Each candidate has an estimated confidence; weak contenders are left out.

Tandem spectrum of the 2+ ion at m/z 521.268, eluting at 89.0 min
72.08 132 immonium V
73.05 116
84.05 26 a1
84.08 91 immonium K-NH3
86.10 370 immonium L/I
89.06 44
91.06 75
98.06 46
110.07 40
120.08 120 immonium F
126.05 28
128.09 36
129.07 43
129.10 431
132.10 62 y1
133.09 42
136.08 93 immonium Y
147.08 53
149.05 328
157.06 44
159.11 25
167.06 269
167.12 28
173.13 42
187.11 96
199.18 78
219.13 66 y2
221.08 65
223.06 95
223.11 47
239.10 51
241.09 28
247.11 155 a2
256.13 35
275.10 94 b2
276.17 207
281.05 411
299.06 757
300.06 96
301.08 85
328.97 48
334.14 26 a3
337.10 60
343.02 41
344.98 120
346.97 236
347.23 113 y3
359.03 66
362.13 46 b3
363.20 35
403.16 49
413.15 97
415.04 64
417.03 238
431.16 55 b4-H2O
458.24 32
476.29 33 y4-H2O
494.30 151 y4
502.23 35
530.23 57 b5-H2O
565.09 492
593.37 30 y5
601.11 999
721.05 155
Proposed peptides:
* [Gln->pyro-Glu]-QYSSVFKSL (prob. 0.99)
Molecular formula: C49H72N10O15
Calculated mass: 1040.5179 Da
Protein match: HEAT repeat-containing protein 5A (HEATR5A, Q86XA9)
Taxon: Homo sapiens
Order not fixed by the main ion series: Q1-Y2

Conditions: Sampled organism(s): Homo sapiens. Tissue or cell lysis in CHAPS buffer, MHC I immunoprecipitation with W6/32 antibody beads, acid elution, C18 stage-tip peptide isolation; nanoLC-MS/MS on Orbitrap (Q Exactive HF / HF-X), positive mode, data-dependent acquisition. Sample details: extract: MHC class I immunoprecipitated peptides. Enzyme field: none; sample not digested.